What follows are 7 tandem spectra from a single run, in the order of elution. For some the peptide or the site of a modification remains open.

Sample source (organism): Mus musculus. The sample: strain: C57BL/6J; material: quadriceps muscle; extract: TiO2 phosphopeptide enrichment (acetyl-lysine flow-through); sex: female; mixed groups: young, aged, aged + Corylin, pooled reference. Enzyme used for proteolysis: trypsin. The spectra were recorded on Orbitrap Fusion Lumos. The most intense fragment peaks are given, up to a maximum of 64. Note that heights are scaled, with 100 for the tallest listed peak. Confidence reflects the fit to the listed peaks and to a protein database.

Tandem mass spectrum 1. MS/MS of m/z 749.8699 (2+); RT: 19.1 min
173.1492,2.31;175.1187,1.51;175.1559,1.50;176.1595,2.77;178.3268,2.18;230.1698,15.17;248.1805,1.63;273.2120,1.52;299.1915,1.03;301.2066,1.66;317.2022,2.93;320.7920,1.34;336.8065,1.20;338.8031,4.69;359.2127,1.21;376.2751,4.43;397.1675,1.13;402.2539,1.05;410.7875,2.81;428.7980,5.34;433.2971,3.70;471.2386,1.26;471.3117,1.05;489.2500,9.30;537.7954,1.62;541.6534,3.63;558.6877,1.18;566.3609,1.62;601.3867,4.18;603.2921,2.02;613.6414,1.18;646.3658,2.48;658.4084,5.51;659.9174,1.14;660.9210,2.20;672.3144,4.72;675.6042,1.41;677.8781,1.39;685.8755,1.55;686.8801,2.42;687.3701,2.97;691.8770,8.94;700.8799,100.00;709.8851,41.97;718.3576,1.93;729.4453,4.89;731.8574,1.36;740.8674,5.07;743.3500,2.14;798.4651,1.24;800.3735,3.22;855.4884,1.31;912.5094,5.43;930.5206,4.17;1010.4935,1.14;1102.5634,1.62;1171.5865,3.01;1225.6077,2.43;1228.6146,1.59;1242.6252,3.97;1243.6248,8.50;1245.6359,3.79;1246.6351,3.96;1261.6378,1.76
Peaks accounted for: 230.1698 = whole tag, 317.2022 = b1, 376.2751 = y1, 433.2971 = y2, 471.2386 = b3-H2O, 489.2500 = b3, 601.3867 = y4, 603.2921 = b5, 658.4084 = y5, 672.3144 = b6-H3PO4, 700.8799 = parent-H3PO4^2, 729.4453 = y6, 740.8674 = parent-H2O^2, 743.3500 = b7-H3PO4, 798.4651 = y7-H3PO4, 800.3735 = b8-H3PO4, 855.4884 = y8-H3PO4, 912.5094 = y9-H3PO4, 1010.4935 = y9
Best match: [TMT6plex]-SGDGGS[Phospho]AGPAGK[TMT6plex] (99%)
Molecular formula: C53[13C]8H102N15[15N]2O24P
Mass error: +1.5 ppm
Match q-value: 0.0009
Protein's organism: Mus musculus

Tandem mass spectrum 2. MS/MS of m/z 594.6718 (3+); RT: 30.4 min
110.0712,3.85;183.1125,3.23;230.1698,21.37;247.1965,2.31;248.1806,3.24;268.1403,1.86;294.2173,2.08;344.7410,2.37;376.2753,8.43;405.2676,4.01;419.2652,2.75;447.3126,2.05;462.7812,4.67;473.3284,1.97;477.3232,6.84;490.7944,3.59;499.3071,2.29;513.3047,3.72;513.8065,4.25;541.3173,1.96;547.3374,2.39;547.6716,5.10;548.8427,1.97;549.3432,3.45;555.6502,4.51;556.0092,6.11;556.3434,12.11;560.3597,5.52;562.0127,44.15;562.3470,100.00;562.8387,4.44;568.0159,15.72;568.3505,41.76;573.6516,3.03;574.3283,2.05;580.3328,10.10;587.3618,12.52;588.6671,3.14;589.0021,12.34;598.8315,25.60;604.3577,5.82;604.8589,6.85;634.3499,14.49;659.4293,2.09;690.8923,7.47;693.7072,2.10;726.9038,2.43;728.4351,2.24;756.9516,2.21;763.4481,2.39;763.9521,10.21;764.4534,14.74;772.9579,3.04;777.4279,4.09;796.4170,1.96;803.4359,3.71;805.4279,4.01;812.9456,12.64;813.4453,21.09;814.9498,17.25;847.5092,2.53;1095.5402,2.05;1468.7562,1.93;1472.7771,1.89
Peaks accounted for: 230.1698 = whole tag, 294.2173 = b1^2, 376.2753 = y1, 419.2652 = b3^2, 462.7812 = b4^2, 477.3232 = y2, 513.3047 = b5^2, 513.8065 = b5^2 isotope, 560.3597 = y3-H3PO4, 562.0127 = parent-H3PO4^3, 562.8387 = b6^2, 588.6671 = parent-H2O^3, 589.0021 = parent-NH3^3, 604.3577 = b7-H3PO4^2, 604.8589 = b7-H3PO4^2 isotope, 659.4293 = y4-H3PO4, 847.5092 = y6-H3PO4
Best match: [TMT6plex]-K[TMT6plex]SYSTVT[Phospho]TK[TMT6plex] (99%)
Molecular formula: C68[13C]12H136N14[15N]3O25P
Mass error: -0.5 ppm
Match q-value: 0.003
Protein's organism: Mus musculus

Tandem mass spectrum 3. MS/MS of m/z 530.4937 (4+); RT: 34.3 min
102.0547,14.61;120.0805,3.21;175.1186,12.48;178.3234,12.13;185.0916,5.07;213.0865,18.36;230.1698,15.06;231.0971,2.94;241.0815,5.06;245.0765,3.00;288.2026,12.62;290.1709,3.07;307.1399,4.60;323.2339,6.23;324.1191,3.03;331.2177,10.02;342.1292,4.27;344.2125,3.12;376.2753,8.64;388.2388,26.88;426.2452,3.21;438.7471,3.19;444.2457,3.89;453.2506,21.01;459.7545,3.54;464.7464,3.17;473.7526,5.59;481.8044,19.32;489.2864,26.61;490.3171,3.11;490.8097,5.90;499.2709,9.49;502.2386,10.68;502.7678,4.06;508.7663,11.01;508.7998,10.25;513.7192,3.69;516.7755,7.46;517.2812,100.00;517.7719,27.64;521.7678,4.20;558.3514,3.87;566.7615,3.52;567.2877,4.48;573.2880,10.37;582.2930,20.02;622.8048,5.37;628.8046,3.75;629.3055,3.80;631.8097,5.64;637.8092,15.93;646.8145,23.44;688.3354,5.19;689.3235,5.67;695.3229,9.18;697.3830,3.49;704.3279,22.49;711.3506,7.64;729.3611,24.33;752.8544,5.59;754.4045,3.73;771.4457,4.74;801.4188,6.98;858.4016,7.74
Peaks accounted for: 102.0547 = imm. E, 120.0805 = imm. F, 175.1186 = y1, 185.0916 = int(PD-CO), 213.0865 = int(PD), 230.1698 = whole tag, 245.0765 = int(DE), 288.2026 = y2, 324.1191 = int(EPD-H2O), 331.2177 = b1, 342.1292 = int(EPD), 388.2388 = b2, 453.2506 = y8-H3PO4^2, 489.2864 = a3, 499.2709 = b3-H2O, 502.2386 = y8^2, 517.2812 = b3, 517.7719 = y9-H3PO4^2, 566.7615 = y9^2, 582.2930 = y10-H3PO4^2, 646.8145 = y11-H3PO4^2, 704.3279 = y12-H3PO4^2, 711.3506 = b5-H2O, 729.3611 = b5, 752.8544 = y13-H3PO4^2, 858.4016 = b6
Best match: [TMT6plex]-TGEPDEEEGTFRSS[Phospho]IR (60%) or [TMT6plex]-TGEPDEEEGTFRS[Phospho]SIR (25%) or [TMT6plex]-TGEPDEEEGT[Phospho]FRSSIR (15%)
Protein's organism: Mus musculus

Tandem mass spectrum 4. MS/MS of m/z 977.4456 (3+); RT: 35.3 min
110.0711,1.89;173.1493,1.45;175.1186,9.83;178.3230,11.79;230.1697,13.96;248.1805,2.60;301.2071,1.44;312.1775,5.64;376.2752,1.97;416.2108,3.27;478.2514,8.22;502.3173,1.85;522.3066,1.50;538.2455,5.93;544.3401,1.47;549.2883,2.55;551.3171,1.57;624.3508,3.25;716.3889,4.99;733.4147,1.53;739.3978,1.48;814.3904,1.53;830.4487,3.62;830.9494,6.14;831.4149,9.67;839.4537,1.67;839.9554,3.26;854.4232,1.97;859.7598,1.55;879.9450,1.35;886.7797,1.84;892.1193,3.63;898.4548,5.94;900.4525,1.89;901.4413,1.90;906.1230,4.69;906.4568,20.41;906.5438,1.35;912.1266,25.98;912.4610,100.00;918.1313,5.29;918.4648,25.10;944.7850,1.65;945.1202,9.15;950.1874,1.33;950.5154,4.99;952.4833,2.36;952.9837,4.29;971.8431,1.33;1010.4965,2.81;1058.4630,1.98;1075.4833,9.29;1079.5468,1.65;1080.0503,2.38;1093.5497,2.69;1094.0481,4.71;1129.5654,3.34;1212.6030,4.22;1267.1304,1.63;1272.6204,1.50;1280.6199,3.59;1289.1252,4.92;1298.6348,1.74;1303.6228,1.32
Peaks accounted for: 110.0711 = imm. H, 175.1186 = y1, 230.1697 = whole tag, 301.2071 = b1, 312.1775 = y2, 416.2108 = b6^2, 478.2514 = y4-H3PO4, 522.3066 = y7-H3PO4^2, 538.2455 = b8^2, 544.3401 = b3, 549.2883 = y5-H3PO4, 624.3508 = y9-H3PO4^2, 716.3889 = b5, 739.3978 = y11-H3PO4^2, 814.3904 = b6-NH3, 831.4149 = b6, 906.5438 = y6-H3PO4, 944.7850 = parent-H3PO4^3, 1058.4630 = b8-NH3, 1075.4833 = b8, 1093.5497 = b16-H3PO4^2, 1094.0481 = b16-H3PO4^2 isotope
Best match: [TMT6plex]-ASRGDDEDIS[Phospho]TEFGHK[TMT6plex]APS[Phospho]HR (90%) or [TMT6plex]-ASRGDDEDIST[Phospho]EFGHK[TMT6plex]APS[Phospho]HR (5%)
Molecular formula: C111[13C]8H188N34[15N]2O46P2
Mass error: -0.4 ppm
Protein's organism: Mus musculus

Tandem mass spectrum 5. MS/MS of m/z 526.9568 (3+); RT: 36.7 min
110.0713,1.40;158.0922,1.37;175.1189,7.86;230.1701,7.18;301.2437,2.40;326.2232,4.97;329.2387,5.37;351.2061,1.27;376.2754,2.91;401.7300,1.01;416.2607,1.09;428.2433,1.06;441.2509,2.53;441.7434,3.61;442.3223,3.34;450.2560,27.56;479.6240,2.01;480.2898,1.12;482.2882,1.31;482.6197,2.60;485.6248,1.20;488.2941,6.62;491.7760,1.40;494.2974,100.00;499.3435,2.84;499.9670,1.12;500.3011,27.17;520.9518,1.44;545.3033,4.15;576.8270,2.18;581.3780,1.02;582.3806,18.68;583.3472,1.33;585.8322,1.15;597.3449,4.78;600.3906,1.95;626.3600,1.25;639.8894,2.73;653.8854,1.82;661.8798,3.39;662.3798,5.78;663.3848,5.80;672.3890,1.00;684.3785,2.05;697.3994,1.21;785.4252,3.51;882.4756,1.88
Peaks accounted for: 158.0922 = y1-NH3, 175.1189 = y1, 230.1701 = whole tag, 301.2437 = a1, 329.2387 = b1, 351.2061 = y5^2, 401.7300 = y6^2, 416.2607 = y3, 441.2509 = y7-H2O^2, 441.7434 = y7-NH3^2, 442.3223 = b2, 450.2560 = y7^2, 491.7760 = y8-H3PO4^2, 494.2974 = parent-H3PO4^3, 499.3435 = b3, 520.9518 = parent-H2O^3, 545.3033 = y4, 576.8270 = y10-H3PO4^2, 582.3806 = b4-H3PO4, 597.3449 = b9-H3PO4^2, 653.8854 = b10-H3PO4^2, 684.3785 = y5-NH3, 785.4252 = y6-NH3, 882.4756 = y7-NH3
Best match: [TMT6plex]-VLGT[Phospho]PTREQIR (99%)
Molecular formula: C62[13C]4H117N19[15N]O22P
Mass error: -0.5 ppm
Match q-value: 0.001

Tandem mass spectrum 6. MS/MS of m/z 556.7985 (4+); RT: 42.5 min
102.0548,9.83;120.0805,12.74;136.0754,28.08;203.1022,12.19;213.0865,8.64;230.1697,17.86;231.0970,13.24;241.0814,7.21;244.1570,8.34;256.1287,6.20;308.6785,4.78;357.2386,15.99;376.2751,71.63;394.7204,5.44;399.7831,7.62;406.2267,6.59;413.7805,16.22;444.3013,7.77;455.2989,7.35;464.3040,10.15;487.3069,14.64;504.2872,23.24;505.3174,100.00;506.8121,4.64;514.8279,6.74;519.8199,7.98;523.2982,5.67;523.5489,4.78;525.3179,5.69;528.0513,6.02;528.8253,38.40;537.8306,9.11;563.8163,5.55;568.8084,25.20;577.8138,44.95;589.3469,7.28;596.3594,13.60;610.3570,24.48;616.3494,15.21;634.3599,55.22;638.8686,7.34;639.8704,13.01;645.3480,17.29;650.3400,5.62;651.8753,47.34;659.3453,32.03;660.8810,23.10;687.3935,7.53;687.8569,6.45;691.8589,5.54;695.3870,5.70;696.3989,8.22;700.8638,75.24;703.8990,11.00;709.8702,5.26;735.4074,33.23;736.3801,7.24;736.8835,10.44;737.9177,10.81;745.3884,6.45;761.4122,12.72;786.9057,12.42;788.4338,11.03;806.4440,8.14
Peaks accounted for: 102.0548 = imm. E, 136.0754 = imm. Y, 203.1022 = int(TE-CO), 213.0865 = int(TE-H2O), 230.1697 = whole tag, 231.0970 = int(TE), 244.1570 = y2-H2O^2, 308.6785 = y3-H2O^2, 357.2386 = b3-H3PO4^2, 376.2751 = y1, 394.7204 = y5-H2O^2, 406.2267 = b3^2, 413.7805 = b4-H3PO4^2, 464.3040 = b5-H3PO4^2, 487.3069 = y2-H2O, 504.2872 = b5-H2O^2, 505.3174 = y2, 528.8253 = b6-H3PO4^2, 568.8084 = b6-H2O^2, 577.8138 = b6^2, 610.3570 = b7-H3PO4^2, 616.3494 = y3-H2O, 634.3599 = y3, 650.3400 = b7-H2O^2, 659.3453 = b7^2, 660.8810 = b8-H3PO4^2, 696.3989 = b9-H3PO4^2, 700.8638 = b8-H2O^2, 709.8702 = b8^2, 735.4074 = y4, 736.3801 = b9-H2O^2, 736.8835 = b9-H2O^2 isotope, 745.3884 = b9^2, 786.9057 = b10-H2O^2, 788.4338 = y5-H2O, 806.4440 = y5
Best match: [TMT6plex]-K[TMT6plex]GS[Phospho]ITEYTATEEK[TMT6plex] (99%)
Molecular formula: C86[13C]12H162N18[15N]3O34P
Mass error: +0.2 ppm
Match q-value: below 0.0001
Protein's organism: Mus musculus

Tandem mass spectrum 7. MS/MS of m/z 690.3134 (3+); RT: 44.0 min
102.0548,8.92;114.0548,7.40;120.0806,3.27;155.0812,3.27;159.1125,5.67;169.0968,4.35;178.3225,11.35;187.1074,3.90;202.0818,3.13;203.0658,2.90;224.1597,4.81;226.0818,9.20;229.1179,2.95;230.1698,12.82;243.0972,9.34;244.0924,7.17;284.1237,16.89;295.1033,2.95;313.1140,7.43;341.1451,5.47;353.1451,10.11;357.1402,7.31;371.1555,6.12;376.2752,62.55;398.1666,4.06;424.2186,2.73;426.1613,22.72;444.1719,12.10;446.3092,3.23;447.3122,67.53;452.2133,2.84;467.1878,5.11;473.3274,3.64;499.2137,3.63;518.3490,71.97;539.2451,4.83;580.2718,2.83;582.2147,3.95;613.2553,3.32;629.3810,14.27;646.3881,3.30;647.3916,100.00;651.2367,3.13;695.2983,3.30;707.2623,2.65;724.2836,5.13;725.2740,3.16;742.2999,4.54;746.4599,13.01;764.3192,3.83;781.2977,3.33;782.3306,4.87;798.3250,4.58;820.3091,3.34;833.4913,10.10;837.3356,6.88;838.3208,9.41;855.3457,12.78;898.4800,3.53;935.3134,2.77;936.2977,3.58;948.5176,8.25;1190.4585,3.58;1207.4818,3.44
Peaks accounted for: 102.0548 = imm. E, 114.0548 = b1, 155.0812 = int(GP), 159.1125 = int(SV-CO), 169.0968 = int(PA), 187.1074 = int(SV), 202.0818 = int(NS), 203.0658 = int(DS), 224.1597 = y2^2, 226.0818 = int(EN-H2O), 229.1179 = int(VE), 230.1698 = whole tag, 243.0972 = b2, 244.0924 = int(EN), 284.1237 = int(PAD), 341.1451 = int(GPAD), 357.1402 = b3, 371.1555 = int(PADS), 376.2752 = y1, 426.1613 = b4-H2O, 444.1719 = b4, 447.3122 = y2, 518.3490 = y3, 539.2451 = b5-H2O, 629.3810 = y4-H2O, 647.3916 = y4, 746.4599 = y5, 798.3250 = b8-H3PO4, 833.4913 = y6, 855.3457 = b9-H3PO4, 935.3134 = b9-H2O, 936.2977 = b9-NH3, 948.5176 = y7
Best match: [Acetyl]-AENSLS[Phospho]DGGPADSVEAAK[TMT6plex] (90%) or [Acetyl]-AENS[Phospho]LSDGGPADSVEAAK[TMT6plex] (5%)
Molecular formula: C79[13C]4H135N21[15N]O37P
Mass error: -0.8 ppm
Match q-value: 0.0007
Protein's organism: Mus musculus